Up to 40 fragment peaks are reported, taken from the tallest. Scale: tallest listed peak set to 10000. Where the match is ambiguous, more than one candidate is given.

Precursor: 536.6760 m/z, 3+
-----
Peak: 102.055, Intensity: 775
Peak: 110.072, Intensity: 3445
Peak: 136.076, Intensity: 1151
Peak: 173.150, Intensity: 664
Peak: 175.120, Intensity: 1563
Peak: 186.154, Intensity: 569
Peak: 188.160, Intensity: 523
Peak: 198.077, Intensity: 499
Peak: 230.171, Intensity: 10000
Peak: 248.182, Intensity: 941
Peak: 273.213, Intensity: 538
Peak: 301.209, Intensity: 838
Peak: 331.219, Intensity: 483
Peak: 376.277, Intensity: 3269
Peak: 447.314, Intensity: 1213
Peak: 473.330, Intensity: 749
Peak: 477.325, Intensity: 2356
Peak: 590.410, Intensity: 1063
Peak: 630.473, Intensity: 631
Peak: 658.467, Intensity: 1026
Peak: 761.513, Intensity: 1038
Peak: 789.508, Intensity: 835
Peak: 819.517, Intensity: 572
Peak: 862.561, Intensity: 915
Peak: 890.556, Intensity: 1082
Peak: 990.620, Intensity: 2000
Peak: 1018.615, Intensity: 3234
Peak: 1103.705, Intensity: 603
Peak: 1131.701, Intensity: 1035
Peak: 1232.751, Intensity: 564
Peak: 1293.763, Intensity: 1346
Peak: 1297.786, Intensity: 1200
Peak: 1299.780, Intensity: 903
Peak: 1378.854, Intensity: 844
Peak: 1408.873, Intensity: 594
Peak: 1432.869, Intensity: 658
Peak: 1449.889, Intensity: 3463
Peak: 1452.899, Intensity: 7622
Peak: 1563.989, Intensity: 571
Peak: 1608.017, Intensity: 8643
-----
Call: (+229.16)-AK(+229.16)MTQITK(+229.16) (0.99)
Chemical formula: C63[13C]12H133N14[15N]3O18S | Explained intensity: 57% | Protein match: SR-related and CTD-associated factor 8 (SCAF8, Q9UPN6) | Taxon: Homo sapiens | Stretches of unproven order: none
Peak annotations:
230.171	whole tag
273.213	a(1)
301.209	b(1)
376.277	y(1)
477.325	y(2)
590.410	y(3)
630.473	a(2)
658.467	b(2)
761.513	a(3)
789.508	b(3)
819.517	y(5)
862.561	a(4)
890.556	b(4)
990.620	a(5)
1018.615	b(5)
1103.705	a(6)
1131.701	b(6)
1232.751	b(7)
1608.017	parent

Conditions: The biological source of the sample is Homo sapiens. Sample conditions: strain: iPSC line with NKX2-1 GFP and SFTPC tdTomato reporters; material: iPSC-derived alveolar epithelial type 2 cells; genotype: doxycycline-inducible KRAS G12D in AAVS1; extract: whole proteome; tmt mix: doxycycline vs vehicle. Digest: trypsin. Instrument for these spectra: Q Exactive HF-X. Multiply charged fragments may be listed at their singly charged m/z, since the data were charge-deconvoluted.